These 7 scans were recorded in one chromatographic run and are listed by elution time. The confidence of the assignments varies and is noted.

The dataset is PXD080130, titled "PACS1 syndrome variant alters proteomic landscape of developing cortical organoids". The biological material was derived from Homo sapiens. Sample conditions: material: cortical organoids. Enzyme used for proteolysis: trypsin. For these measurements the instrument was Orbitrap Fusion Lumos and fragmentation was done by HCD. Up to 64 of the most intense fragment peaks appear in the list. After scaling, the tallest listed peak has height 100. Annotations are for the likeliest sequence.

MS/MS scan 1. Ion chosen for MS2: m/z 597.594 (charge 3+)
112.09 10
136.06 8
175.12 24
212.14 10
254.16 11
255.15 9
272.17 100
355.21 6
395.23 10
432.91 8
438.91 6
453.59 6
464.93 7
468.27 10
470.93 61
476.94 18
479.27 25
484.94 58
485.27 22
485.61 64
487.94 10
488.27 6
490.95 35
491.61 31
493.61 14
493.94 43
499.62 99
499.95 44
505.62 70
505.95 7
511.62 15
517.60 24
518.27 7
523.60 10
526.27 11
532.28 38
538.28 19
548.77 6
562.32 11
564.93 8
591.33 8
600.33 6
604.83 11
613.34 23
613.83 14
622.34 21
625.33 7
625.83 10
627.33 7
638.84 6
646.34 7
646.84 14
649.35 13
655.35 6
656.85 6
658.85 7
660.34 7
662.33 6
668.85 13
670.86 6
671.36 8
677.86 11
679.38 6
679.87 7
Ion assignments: no assignments
Shortlist: no confident match
Observed mass: 1789.760 Da

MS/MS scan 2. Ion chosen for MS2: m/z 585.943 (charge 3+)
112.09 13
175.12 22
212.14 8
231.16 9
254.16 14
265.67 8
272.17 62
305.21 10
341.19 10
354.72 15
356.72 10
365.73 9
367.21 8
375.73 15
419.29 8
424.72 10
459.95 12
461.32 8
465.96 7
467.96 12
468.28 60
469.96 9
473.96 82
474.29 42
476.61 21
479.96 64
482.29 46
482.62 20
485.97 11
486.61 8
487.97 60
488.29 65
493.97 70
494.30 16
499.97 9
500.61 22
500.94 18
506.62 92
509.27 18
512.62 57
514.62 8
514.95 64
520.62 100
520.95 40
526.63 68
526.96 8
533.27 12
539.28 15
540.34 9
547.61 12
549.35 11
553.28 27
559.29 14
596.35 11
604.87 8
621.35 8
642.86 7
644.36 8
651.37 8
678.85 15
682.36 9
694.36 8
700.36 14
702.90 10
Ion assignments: no assignments
Shortlist: unknown
Observed mass: 1754.807 Da

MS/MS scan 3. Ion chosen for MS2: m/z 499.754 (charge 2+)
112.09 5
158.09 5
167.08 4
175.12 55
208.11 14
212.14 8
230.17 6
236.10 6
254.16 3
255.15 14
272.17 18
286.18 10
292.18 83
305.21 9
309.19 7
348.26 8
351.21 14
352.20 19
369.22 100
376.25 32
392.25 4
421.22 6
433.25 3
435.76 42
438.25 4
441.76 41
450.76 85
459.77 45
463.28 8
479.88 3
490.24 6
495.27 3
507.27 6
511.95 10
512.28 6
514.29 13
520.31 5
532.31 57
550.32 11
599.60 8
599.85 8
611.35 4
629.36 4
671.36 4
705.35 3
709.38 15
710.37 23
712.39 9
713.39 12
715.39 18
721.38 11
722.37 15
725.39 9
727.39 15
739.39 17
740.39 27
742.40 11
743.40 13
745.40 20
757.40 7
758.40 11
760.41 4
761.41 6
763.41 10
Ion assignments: no assignments
Shortlist: not identified
Observed mass: 997.493 Da

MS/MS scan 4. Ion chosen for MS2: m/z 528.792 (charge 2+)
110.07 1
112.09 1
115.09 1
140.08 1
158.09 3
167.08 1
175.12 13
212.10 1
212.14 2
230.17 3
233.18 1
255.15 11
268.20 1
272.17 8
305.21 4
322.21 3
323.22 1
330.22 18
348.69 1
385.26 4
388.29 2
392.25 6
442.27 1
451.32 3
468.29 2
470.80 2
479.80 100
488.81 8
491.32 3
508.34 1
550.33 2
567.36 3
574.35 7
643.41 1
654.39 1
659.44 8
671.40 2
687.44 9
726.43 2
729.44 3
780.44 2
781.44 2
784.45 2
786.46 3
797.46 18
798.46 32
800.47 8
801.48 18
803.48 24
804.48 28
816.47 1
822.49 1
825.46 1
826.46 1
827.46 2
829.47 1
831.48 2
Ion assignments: no assignments
Shortlist: none found
Observed mass: 1055.569 Da

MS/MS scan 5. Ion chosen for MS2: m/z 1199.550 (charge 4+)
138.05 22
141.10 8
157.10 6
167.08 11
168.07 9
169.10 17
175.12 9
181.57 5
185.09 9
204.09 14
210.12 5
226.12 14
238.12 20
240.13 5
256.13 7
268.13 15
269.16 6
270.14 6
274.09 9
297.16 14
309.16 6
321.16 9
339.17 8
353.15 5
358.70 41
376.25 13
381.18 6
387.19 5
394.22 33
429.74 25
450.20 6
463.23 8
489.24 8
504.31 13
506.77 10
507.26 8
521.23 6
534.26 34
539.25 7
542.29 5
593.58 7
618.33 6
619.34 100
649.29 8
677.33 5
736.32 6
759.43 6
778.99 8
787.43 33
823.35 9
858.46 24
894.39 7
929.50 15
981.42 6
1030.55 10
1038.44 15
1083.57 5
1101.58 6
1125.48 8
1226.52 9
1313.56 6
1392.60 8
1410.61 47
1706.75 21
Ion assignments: no assignments
Shortlist: unidentified
Observed mass: 4794.171 Da

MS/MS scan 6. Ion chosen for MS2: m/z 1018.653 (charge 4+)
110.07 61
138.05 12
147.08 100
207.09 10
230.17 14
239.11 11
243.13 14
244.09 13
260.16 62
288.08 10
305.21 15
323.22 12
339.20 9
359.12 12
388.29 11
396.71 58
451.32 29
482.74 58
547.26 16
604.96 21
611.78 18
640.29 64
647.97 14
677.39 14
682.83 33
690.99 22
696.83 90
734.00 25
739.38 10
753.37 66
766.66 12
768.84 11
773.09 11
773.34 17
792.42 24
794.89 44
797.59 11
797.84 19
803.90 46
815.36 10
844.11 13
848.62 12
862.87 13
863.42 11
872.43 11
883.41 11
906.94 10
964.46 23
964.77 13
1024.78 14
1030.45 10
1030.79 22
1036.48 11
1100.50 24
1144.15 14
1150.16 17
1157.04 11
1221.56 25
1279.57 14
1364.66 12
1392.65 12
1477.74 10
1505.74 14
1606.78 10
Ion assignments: no assignments
Shortlist: unassigned
Observed mass: 4070.583 Da

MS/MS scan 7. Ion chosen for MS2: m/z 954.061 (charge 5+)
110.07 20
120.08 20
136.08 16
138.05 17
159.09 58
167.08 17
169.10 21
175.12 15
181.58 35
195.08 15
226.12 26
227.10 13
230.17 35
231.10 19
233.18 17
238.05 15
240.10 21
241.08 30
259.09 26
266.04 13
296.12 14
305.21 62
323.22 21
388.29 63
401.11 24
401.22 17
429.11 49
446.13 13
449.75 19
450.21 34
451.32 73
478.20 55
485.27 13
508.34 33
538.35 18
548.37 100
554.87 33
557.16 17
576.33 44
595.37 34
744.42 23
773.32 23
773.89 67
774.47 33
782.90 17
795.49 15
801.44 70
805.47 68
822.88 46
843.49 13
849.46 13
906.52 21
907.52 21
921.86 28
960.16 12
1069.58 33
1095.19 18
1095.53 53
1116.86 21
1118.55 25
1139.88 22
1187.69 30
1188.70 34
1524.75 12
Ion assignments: no assignments
Shortlist: no reliable match
Observed mass: 4765.269 Da